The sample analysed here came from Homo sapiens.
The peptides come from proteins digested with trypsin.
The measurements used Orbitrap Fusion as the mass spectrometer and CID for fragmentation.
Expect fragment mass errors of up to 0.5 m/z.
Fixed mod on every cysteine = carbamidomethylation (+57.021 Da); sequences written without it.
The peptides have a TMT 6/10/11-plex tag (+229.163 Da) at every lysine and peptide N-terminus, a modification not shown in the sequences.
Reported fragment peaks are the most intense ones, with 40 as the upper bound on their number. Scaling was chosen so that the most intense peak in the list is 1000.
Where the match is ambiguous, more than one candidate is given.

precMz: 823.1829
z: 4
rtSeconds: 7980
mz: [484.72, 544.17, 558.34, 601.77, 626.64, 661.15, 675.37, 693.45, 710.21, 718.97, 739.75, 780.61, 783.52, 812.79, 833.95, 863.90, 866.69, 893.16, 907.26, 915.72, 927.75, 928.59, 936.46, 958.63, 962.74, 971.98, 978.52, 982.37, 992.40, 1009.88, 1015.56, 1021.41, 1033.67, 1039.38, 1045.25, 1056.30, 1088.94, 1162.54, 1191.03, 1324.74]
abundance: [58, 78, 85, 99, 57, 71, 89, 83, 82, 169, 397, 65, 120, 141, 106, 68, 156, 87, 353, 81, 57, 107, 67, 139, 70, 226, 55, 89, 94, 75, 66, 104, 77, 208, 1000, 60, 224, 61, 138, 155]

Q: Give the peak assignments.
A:
ion	m/z
y6	693.45
y13++	907.26
y14++	971.98
y15++	1045.25
y16++	1088.94
y18++	1191.03
b9++	601.77
b11++	739.75
b12++	812.79
b13++	863.90
b15++	992.40
b16++	1056.30
b18+++	866.69
b19+++	915.72
b23+++	1039.38
y14-H2O++	962.74

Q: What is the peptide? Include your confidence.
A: QREPGLGFSFEFTEQQKEFQATAR 0.99

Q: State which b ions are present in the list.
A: b9, b11, b12, b13, b15, b16, b18, b19 and b23.

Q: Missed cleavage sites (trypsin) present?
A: Missed cleavages: 2; C-terminal to R2 and K17.

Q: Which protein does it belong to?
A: Medium-chain specific acyl-CoA dehydrogenase, mitochondrial (ACADM, P11310), residues 30 to 53.